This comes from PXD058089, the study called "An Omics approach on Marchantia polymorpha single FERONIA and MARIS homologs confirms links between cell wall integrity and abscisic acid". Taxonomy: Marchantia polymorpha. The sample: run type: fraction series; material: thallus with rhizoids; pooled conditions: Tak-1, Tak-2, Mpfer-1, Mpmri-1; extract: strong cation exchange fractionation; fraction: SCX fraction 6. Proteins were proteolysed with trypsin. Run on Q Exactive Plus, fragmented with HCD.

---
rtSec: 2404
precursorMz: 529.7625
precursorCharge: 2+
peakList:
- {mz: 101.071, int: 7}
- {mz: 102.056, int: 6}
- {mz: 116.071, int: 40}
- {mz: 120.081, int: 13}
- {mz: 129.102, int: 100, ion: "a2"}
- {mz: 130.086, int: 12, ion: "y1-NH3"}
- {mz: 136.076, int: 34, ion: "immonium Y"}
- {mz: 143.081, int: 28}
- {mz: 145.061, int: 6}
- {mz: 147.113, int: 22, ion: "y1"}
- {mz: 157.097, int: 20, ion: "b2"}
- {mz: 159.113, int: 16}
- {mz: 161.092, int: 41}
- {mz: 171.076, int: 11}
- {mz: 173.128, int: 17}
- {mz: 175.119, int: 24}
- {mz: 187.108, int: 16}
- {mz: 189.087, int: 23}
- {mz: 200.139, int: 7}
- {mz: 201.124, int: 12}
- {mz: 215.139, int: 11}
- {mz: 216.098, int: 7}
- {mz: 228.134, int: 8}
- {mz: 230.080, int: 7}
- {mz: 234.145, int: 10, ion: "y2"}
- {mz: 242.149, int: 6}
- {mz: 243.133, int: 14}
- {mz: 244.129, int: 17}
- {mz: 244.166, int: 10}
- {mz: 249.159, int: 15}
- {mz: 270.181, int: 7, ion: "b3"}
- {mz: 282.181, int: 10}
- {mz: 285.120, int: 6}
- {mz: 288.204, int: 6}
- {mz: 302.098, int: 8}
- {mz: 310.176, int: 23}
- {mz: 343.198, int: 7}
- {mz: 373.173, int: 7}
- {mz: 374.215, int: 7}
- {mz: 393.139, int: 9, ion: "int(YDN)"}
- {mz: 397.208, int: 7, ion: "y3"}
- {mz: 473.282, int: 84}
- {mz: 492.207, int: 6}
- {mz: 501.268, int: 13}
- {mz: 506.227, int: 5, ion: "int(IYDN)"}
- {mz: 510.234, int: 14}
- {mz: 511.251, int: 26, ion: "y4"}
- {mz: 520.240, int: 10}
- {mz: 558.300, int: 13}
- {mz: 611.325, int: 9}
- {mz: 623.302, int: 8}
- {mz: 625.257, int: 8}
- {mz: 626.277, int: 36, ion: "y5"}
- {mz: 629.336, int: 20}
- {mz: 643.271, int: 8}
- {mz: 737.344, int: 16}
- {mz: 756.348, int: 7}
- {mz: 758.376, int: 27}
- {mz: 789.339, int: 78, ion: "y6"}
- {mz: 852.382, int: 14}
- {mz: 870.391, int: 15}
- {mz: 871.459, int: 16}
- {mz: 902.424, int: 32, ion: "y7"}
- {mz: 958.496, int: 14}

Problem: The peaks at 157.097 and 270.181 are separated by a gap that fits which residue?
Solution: Taking the difference yields 113.084, in agreement with leucine or isoleucine (L/I), residue mass 113.084.

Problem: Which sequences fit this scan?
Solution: GVIYDNYSK
Confidence in the match: near certain, 99%
Alternatives: none

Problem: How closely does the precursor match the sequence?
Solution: By calculation the m/z is 529.7613, which means an error of +2.3 ppm.

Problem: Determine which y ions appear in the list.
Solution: y1, y2, y3, y4, y5, y6 and y7.

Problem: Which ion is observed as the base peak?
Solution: m/z 129.102 is due to a2, that is, the first 2 residues (GV), charge 1+, minus CO.